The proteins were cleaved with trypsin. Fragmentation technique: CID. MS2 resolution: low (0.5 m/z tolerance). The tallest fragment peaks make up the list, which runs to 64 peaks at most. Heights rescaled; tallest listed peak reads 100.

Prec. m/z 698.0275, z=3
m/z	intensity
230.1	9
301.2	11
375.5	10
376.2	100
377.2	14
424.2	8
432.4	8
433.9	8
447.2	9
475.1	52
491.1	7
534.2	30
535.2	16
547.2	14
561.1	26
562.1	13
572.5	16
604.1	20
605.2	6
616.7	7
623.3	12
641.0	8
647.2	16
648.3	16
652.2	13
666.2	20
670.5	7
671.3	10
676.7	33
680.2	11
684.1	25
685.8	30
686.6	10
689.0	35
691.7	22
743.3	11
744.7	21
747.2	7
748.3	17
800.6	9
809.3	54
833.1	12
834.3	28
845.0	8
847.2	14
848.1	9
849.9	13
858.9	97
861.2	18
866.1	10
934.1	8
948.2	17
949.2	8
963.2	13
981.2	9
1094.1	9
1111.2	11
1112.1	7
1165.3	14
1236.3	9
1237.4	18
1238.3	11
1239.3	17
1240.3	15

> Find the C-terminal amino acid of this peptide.
The residue is lysine (K).

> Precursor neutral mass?
2091.061 Da = 3 × (m/z − 1.00728).

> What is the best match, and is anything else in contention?
- [TMT6plex]-NINIYTYDDM[Oxidation]EVK[TMT6plex]	firm, 99%

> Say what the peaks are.
y1 at 376.2, y1 isotope at 377.2, b5 2+ at 424.2, y5 2+ at 433.9, y2 at 475.1, y6 2+ at 491.1, b7-H2O 2+ at 547.2, y7 2+ at 572.5, y3 at 604.1, y3 isotope at 605.2, y8 2+ at 623.3, b4-H2O at 666.2, b9 2+ at 671.3, b4 at 684.1, b10 2+ at 744.7, b11 2+ at 809.3, b5 at 847.2, b5 isotope at 848.1, b12-H2O 2+ at 849.9, b12 2+ at 858.9, y5 at 866.1, b6 at 948.2, b6 isotope at 949.2, y6 at 981.2, b7 at 1111.2, b7 isotope at 1112.1

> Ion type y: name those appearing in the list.
y1, y2, y3, y5, y6, y7 and y8.

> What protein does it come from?
Stathmin-2 (Stmn2, P55821), residues 31 to 43.

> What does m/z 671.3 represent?
m/z 671.3: b9 2+, the first 9 residues (NINIYTYDD), charge 2+.

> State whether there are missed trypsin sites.
The peptide contains none.